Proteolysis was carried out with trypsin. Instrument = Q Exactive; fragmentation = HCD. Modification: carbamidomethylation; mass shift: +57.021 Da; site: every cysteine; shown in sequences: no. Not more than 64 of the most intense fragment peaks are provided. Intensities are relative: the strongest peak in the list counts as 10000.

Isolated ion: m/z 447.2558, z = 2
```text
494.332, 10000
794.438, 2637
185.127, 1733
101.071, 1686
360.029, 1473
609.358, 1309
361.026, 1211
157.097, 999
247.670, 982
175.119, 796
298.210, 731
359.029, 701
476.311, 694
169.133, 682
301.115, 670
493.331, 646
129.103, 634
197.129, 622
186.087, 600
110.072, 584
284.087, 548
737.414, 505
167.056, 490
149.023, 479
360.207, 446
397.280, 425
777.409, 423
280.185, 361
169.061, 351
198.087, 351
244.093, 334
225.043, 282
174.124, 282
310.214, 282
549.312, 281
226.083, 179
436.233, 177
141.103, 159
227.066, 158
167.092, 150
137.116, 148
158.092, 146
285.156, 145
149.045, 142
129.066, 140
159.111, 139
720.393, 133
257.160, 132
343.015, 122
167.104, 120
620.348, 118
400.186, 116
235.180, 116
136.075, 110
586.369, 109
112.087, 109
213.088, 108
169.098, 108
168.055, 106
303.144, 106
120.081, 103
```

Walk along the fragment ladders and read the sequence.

The neutral mass calculated from the precursor m/z 447.2558 and charge 2+ is 892.497 Da.

y ions, from the C-terminus, starting at water plus a proton (19.018):
y1 185.127: +166.109 = R(+10.01)
y2 298.210: +113.083 = L/I
y3 397.280: +99.070 = V
y4 494.332: +97.052 = P
y5 609.358: +115.026 = D
y6 737.414: +128.056 = Q
y7 794.438: +57.024 = G
Mass difference, last y ion to MH+: 99.07 = V

With a proton (1.007) as the starting point, the b ladder from the N-terminus reads:
b(n) 157.097: +156.090 = a mass that would fit R, or G + V
b(n) 285.156: +128.059 = Q
b(n) 400.186: +115.030 = D

The match is the peptide VGQDPVLR[Label:13C(6)15N(4)]. Its calculated mass is 892.501 Da. The steps do not tell L from I, so the letters chosen there are not shown by the ladders.

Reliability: 0.99
Fragment ions: 101.071 imm Q; 129.103 a(2); 157.097 b(2); 158.092 int(GQ-CO); 169.133 int(PV-CO); 185.127 y(1); 186.087 int(GQ); 197.129 int(PV); 213.088 int(DP); 244.093 int(QD); 247.670 y(4)++; 257.160 a(3); 285.156 b(3); 298.210 y(2); 301.115 int(GQD); 310.214 int(PVL); 360.207 y(6)-H2O++; 397.280 y(3); 400.186 b(4); 494.332 y(4); 609.358 y(5); 720.393 y(6)-NH3; 737.414 y(6); 777.409 y(7)-NH3; 794.438 y(7)